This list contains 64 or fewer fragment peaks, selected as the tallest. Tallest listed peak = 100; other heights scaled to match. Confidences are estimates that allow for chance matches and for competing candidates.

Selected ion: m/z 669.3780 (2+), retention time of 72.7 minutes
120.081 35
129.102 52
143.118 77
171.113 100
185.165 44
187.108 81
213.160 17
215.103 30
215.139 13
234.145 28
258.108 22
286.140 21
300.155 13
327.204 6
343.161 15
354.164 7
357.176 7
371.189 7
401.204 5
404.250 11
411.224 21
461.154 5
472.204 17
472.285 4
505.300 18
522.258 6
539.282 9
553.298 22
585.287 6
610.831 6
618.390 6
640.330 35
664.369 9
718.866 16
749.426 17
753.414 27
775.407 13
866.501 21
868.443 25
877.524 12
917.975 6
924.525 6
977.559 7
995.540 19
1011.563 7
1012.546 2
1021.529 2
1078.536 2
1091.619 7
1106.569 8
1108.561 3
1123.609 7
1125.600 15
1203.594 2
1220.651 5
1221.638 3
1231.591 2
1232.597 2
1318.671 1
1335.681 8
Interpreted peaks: 664.369 (y6); 924.525 (y8); 1011.563 (y9); 1125.600 (y10); 213.160 (b2); 327.204 (b3); 129.102 (y1-H2O); 185.165 (a2); 120.081 (F immonium)
Shortlist:
- LVNSFLTTAMLK 90%
Monoisotopic mass: 1336.7425 Da
Intensity explained: 19%
Protein: KAT8 regulatory NSL complex subunit 1 (Kansl1, Q80TG1)
Location: 721-732
Precursor neutral mass: 1336.741 Da
Looks chimeric with: DVQELLTQYTK, charge 2, m/z 669.35; its peaks: 215.103 (b2); 343.161 (b3); 411.224 (y3); 472.204 (b4); 539.282 (y4); 585.287 (b5); 640.330 (y5); 753.414 (y6); 866.501 (y7); 995.540 (y8); 1123.609 (y9)

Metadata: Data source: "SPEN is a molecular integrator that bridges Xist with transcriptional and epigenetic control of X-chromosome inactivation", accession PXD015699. Source species: Mus musculus. The sample: material: nuclear extract; extract: GFP-trap immunoprecipitate. Protease for the digest: trypsin. Acquisition: HCD on Q Exactive HF-X.